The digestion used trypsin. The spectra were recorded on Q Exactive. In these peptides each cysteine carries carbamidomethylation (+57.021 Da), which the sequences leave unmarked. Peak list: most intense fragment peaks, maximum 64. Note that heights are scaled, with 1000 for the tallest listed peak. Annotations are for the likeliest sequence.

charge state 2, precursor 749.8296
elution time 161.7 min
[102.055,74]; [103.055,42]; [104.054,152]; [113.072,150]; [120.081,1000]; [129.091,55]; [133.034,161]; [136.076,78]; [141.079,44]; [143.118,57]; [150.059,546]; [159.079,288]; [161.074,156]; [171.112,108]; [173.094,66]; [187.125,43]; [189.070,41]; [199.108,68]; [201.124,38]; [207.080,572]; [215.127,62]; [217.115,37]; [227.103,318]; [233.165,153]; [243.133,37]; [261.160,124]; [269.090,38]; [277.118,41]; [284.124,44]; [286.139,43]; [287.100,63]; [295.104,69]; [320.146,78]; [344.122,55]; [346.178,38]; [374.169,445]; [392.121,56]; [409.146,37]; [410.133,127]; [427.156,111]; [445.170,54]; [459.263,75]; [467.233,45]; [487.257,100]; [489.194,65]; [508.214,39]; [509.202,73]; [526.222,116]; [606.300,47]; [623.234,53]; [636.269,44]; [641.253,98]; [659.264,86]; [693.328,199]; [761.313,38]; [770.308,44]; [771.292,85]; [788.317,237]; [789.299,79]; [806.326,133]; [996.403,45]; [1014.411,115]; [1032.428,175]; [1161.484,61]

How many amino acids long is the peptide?
A total of 14 residues.

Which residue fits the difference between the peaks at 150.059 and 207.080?
The two peaks differ by 57.021; this matches glycine (G), residue mass 57.021.

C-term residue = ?
Residue: methionine (M).

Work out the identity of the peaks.
150.059: y1 +M, 207.080: y2 +G, 467.233: y4 +FL, 693.328: y6 +PE, 287.100: b3 +DGN, 344.122: b4 +G, 445.170: b5 +T, 659.264: b7 +VD, 806.326: b8 +F, 1032.428: b10 +PE, 189.070: y2-H2O, 269.090: b3-H2O, 427.156: b5-H2O, 526.222: b6-H2O, 641.253: b7-H2O, 788.317: b8-H2O, 789.299: b8-NH3, 1014.411: b10-H2O, 1161.484: b11-H2O, 143.118: internal LG-CO, 171.112: internal LG, 199.108: internal PE-CO, 201.124: internal TV, 227.103: internal PE, 233.165: internal FL-CO, 261.160: internal FL, 277.118: internal EF, 374.169: internal FPE, 487.257: internal PEFL, 102.055: E immonium, 104.054: M immonium, 120.081: F immonium

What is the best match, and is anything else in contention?
DGNGTVDFPEFLGM (confidence 99%)

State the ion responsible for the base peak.
What appears at m/z 120.081 is F immonium, namely the immonium ion of phenylalanine.

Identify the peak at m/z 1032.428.
The peak at m/z 1032.428 is the ion b10, which here means the first 10 residues (DGNGTVDFPE), charge 1+.